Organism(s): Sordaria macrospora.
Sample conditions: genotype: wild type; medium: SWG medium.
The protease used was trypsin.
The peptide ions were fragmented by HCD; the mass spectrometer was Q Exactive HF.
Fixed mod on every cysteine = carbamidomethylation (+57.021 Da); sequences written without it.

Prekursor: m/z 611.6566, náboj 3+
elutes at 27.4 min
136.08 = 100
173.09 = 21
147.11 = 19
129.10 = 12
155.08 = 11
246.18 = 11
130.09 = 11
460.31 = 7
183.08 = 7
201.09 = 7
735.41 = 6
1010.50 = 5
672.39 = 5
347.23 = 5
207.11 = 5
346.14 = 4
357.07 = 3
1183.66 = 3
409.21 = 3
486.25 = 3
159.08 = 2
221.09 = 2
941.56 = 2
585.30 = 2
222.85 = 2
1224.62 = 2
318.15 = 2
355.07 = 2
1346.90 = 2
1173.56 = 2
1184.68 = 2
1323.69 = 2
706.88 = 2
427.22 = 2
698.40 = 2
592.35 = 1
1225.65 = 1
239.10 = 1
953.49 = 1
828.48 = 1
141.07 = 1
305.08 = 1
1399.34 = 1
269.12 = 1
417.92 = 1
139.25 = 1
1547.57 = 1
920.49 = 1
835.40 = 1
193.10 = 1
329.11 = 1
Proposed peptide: EAYGTQNQLRPDLTVK - 99%
Theoretical neutral mass: 1831.9428 Da
Matched intensity: 76%
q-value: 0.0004
From protein: assimilatory sulfite reductase (NADPH) (SMACR_00661, A0A8S8ZWQ2)
Protein positions: 629-644
Residues whose order the peaks leave open: E1-A2, G4-Q6, N7-R10, P11-D12
Fragment annotation: 147.11 = y1+ | 246.18 = y2+ | 347.23 = y3+ | 460.31 = y4+ | 672.39 = y6+ | 592.35 = y10++ | 735.41 = y13++ | 201.09 = b2+ | 129.10 = y1-H2O+ | 130.09 = y1-NH3+ | 183.08 = b2-H2O+ | 346.14 = b3-H2O+ | 173.09 = a2+ | 141.07 = int. GT-H2O | 159.08 = int. GT | 193.10 = int. YG-CO | 221.09 = int. YG | 427.22 = int. PDLT | 136.08 = imm(Y)